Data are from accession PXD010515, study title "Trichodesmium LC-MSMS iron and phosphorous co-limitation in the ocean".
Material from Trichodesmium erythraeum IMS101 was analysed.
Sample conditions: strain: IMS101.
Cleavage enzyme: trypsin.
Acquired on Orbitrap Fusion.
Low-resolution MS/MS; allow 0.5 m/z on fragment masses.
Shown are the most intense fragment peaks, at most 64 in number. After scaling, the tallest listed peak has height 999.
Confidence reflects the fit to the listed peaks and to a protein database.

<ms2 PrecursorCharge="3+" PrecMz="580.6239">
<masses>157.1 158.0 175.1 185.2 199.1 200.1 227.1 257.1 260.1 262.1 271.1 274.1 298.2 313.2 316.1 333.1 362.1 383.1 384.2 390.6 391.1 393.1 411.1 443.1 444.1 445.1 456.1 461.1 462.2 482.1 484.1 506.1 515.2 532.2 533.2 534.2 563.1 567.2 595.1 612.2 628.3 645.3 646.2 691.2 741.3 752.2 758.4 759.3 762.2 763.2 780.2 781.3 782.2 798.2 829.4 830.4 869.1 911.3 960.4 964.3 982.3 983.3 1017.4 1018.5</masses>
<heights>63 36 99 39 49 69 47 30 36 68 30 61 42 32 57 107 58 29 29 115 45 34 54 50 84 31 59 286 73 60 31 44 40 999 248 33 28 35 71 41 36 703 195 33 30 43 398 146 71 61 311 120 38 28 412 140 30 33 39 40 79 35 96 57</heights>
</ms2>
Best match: IC(+57.02)SYAQGMALLAQASR
Estimated confidence: high, 99%
Competing matches: nothing close
Modifications: carbamidomethylation on C2
Molecular formula: C73H122N22O23S2
Monoisotopic mass: 1738.8495 Da
Error: +0.2 ppm
Backbone bonds with an ion: 12 of 15
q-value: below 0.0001
Protein match: 6-phosphogluconate dehydrogenase, decarboxylating (Tery_1834, Q114I4)
Taxon: Trichodesmium erythraeum
Precursor neutral mass: 1738.850 Da
Residues whose order the peaks leave open: I1-C2, S3-A5
Annotation:
175.1  y1
262.1  y2
274.1  b2
333.1  y3
390.6  b7^2
443.1  y4-18
444.1  y4-17
445.1  y4-17 iso1
456.1  b8^2
461.1  y4
462.2  y4 iso1
506.1  b4-18
515.2  y5-17
532.2  y5
533.2  y5 iso1
595.1  b5
628.3  y6-17
645.3  y6
646.2  y6 iso1
758.4  y7
759.3  y7 iso1
762.2  b7-18
780.2  b7
781.3  b7 iso1
829.4  y8
830.4  y8 iso1
911.3  b8
960.4  y9
964.3  b9-18
982.3  b9
983.3  b9 iso1
1017.4  y10
1018.5  y10 iso1